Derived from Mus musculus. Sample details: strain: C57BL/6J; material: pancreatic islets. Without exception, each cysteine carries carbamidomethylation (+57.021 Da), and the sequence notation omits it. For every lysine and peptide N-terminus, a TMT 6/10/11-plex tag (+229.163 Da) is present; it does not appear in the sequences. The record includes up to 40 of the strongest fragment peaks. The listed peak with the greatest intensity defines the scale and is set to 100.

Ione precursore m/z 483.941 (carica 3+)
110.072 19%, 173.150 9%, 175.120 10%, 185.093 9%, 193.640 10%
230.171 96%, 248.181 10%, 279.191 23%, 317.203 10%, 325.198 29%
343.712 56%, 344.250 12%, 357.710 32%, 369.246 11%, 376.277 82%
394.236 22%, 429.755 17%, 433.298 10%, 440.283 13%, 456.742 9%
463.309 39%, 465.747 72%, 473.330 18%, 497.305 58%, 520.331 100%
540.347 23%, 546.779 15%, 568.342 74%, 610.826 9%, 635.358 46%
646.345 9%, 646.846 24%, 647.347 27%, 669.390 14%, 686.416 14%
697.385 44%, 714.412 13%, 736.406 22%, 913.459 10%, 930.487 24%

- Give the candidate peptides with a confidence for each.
  RAGAETN[+0.9840]GSK
Conf.: secure

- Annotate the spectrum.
  - y3, 520.331
- whole tag, 230.171
- y1, 376.277
- b4-NH3, 568.342
- b7++, 465.747
- b3-NH3, 497.305
- y4, 635.358
- b5-NH3, 697.385
- y2, 463.309
- b5++, 357.710
- b7, 930.487
- y5, 736.406
- a5, 686.416
- b5, 714.412
- b2-NH3, 440.283
- b1++, 193.640
- b7-NH3, 913.459
- b7-H2O++, 456.742